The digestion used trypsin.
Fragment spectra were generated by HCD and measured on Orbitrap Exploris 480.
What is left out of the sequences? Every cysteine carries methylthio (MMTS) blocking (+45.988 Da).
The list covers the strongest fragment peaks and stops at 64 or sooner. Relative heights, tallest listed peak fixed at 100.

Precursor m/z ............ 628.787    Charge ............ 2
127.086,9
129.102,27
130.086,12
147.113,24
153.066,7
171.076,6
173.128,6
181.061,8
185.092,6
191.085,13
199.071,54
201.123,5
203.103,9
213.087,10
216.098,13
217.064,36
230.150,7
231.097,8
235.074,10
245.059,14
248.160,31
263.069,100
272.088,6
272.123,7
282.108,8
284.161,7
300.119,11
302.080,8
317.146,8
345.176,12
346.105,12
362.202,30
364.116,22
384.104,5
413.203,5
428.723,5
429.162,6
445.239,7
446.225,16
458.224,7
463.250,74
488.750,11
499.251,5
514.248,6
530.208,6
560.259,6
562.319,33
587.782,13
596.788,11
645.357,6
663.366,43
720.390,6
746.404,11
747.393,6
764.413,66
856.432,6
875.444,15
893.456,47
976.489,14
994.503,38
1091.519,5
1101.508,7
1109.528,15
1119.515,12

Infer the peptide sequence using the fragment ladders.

The precursor sits at m/z 628.787 with charge 2+, so the neutral mass is 1255.559 Da.

y series, C-terminal end first, starting from the mass of water plus a proton (19.018):
y1 147.113: +128.095 = K
y2 248.160: +101.047 = T
y3 362.202: +114.042 = N
y4 463.250: +101.048 = T
y5 562.319: +99.069 = V
y6 663.366: +101.047 = T
y7 764.413: +101.047 = T
y8 893.456: +129.043 = E
y9 994.503: +101.047 = T
y10 1109.528: +115.025 = D
Step from the final y ion to the whole peptide (MH+): 147.04 = M(+15.99)

b ladder as read from the N-terminus, with a proton (1.007) as the base:
b2 263.069: +262.062 = a gap consistent with C(+45.99) + L/I, or D + M(+15.99), or M + M
b3 364.116: +101.047 = T

With a calculated mass of 1255.560 Da, M[Oxidation]DTETTVTNTK is the matched peptide.

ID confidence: secure
Fragment ions:
m/z 129.102: y1-H2O
m/z 130.086: y1-NH3
m/z 147.113: y1
m/z 173.128: internal-TV-CO
m/z 185.092: internal-TT-H2O
m/z 199.071: b2-CH4SO
m/z 201.123: internal-TV
m/z 203.103: internal-TT
m/z 213.087: internal-TE-H2O
m/z 216.098: internal-TN
m/z 230.150: y2-H2O
m/z 231.097: internal-TE
m/z 235.074: a2
m/z 245.059: b2-H2O
m/z 248.160: y2
m/z 263.069: b2
m/z 300.119: b3-CH4SO
m/z 317.146: internal-TNT
m/z 345.176: y3-NH3
m/z 346.105: b3-H2O
m/z 362.202: y3
m/z 364.116: b3
m/z 429.162: b4-CH4SO
m/z 445.239: y4-H2O
m/z 446.225: y4-NH3
m/z 463.250: y4
m/z 488.750: y9-H2O 2+
m/z 530.208: b5-CH4SO
m/z 562.319: y5
m/z 596.788: parent-CH4SO 2+
m/z 645.357: y6-H2O
m/z 663.366: y6
m/z 746.404: y7-H2O
m/z 747.393: y7-NH3
m/z 764.413: y7
m/z 875.444: y8-H2O
m/z 893.456: y8
m/z 976.489: y9-H2O
m/z 994.503: y9
m/z 1091.519: y10-H2O
m/z 1109.528: y10